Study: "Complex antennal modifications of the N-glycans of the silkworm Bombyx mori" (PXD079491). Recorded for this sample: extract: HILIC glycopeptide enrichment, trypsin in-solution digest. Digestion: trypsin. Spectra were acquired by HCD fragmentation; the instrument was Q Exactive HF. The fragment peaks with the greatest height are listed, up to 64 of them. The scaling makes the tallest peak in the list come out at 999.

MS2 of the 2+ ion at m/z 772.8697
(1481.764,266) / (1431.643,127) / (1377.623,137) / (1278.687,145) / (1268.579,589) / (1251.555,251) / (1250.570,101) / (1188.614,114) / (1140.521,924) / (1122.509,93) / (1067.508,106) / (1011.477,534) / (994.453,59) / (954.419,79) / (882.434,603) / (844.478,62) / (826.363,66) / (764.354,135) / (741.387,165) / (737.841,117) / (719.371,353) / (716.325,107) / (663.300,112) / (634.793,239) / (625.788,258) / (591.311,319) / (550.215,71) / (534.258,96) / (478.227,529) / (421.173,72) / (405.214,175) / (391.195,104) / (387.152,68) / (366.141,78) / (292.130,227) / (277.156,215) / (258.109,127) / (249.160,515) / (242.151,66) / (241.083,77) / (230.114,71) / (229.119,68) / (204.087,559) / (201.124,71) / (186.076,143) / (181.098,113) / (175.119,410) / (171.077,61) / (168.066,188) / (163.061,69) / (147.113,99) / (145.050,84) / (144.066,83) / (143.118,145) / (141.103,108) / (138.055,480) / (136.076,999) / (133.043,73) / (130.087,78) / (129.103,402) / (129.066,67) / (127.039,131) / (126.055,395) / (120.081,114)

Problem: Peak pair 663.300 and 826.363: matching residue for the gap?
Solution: The gap equals 163.063 and corresponds to tyrosine (Y), which has a residue mass of 163.063.

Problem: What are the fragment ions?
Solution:
  175.119 y1
  391.195 y3
  478.227 y4
  591.311 y5
  719.371 y6
  882.434 y7
  1011.477 y8
  1140.521 y9
  1268.579 y10
  634.793 y10^2+
  1431.643 y11
  716.325 y11^2+
  277.156 b2
  405.214 b3
  534.258 b4
  663.300 b5
  826.363 b6
  954.419 b7
  1067.508 b8
  994.453 y8-NH3
  1122.509 y9-H2O
  1250.570 y10-H2O
  1251.555 y10-NH3
  625.788 y10-H2O^2+
  249.160 a2
  764.354 precursor-NH3^2+
  201.124 int IS
  230.114 int QE-CO
  242.151 int QI
  258.109 int QE
  292.130 int YQ
  387.152 int QEE
  421.173 int YQE
  550.215 int YQEE
  136.076 imm(Y)

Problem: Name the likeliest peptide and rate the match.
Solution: IYQEEYQISTDR - 99%

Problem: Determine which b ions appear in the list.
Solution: b2, b3, b4, b5, b6, b7 and b8.